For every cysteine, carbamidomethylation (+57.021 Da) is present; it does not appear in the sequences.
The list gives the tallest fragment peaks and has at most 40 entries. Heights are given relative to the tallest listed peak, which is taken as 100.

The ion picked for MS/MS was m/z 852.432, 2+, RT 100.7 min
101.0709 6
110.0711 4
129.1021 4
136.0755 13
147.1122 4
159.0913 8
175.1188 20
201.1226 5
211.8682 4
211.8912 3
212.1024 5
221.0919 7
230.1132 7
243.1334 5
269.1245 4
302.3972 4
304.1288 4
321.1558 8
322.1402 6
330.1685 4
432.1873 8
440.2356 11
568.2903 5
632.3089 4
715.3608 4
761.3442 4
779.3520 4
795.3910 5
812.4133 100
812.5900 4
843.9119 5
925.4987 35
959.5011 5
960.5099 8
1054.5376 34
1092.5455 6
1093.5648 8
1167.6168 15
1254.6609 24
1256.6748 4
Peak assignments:
immonium Q 101.0709
immonium H 110.0711
immonium Y 136.0755
y1 175.1188
int SL 201.1226
int TQ-H2O 212.1024
b2 221.0919
int TQ 230.1132
int LE 243.1334
b3-H2O 304.1288
b3 322.1402
int SLE 330.1685
b4-H2O 432.1873
y4 440.2356
y5 568.2903
b6-H2O 632.3089
y6 715.3608
b7-H2O 761.3442
b7 779.3520
y7-NH3 795.3910
y7 812.4133
prec-NH3++ 843.9119
y8 925.4987
y9 1054.5376
y10 1167.6168
y11 1254.6609
Hits:
1. YGTQSLELPFQGAHR (very strong)
Formula: C76H114N22O23; Backbone bonds with an ion: 11 of 14; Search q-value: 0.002; Observed mass: 1702.849 Da; Termini: one end was not made by the enzyme; Order not shown by the fragments: Y1-G2, G12-H14

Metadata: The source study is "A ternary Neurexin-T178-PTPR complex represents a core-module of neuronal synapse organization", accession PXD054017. Species listed for the study: Mus musculus and Rattus norvegicus. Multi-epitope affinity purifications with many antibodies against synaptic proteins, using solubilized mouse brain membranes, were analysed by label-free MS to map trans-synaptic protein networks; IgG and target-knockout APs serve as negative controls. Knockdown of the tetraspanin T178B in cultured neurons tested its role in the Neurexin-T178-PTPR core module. Proteolysis was carried out with trypsin. Fragmentation = HCD.